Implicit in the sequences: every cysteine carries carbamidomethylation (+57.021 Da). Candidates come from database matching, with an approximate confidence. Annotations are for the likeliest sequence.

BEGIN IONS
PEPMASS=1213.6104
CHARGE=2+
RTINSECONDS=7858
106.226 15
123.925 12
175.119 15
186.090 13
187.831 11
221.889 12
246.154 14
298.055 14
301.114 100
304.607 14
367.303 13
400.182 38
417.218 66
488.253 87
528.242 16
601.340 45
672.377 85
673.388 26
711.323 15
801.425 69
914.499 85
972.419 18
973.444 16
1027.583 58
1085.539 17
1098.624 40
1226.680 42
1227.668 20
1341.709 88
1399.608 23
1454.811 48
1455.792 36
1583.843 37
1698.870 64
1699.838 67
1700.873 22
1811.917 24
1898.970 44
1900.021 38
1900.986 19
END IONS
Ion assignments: y1 +R = 175.119; y2 +A = 246.154; y4 +GN = 417.218; y5 +A = 488.253; y6 +L = 601.340; y7 +A = 672.377; y8 +E = 801.425; y9 +L = 914.499; y10 +I = 1027.583; y11 +A = 1098.624; y12 +Q = 1226.680; y13 +D = 1341.709; y14 +I = 1454.811; y15 +E = 1583.843; y16 +D = 1698.870; y17 +L = 1811.917; y18 +S = 1898.970; b2 +AN = 186.090; b3 +D = 301.114; b4 +V = 400.182; b5 +Q = 528.242; b9 = 972.419; b13 = 1399.608; b7-NH3 = 711.323
Call: ANDVQSLDEIDQAILEALAGNAR (65%); ANDVQSIDEIDQAILEALAGNAR (35%)
Leucine and isoleucine cannot be told apart here.

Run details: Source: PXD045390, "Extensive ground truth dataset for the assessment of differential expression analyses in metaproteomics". The digesting enzyme was trypsin. The fragmentation method was HCD, and the measurements were made on Orbitrap Exploris 480.